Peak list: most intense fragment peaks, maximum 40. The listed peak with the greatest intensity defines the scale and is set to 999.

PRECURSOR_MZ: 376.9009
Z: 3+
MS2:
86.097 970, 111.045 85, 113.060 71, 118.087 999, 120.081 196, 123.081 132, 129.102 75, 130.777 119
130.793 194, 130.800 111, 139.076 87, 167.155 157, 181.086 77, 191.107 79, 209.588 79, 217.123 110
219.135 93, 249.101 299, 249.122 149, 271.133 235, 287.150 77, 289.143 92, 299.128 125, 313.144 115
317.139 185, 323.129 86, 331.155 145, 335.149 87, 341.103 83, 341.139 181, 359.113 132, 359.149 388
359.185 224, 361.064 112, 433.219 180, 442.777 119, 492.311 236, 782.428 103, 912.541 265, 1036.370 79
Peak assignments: 86.097 -> imm. L/I, 118.087 -> y1, 120.081 -> imm. F, 287.150 -> b2-NH3, 433.219 -> b3, 782.428 -> b6-NH3, 912.541 -> b7
Peptide matches:
* FREPRLLVV	90%
Mods: none
Monoisotopic mass: 1127.6815 Da
Explained intensity: 38%
Backbone bonds with an ion: 3 of 8
Protein: Small ribosomal subunit protein uS2 (RPSA, P08865)
Protein positions: 116-124
Taxon: Homo sapiens
Neutral mass: 1127.681 Da

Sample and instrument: Species sampled: Homo sapiens. Sample conditions: material: leukemic blasts; clinical group: acute myeloid leukemia; extract: MHC class I peptides. Keep in mind that nobody digested this sample with a protease before measuring it. Spectra from Q Exactive HF.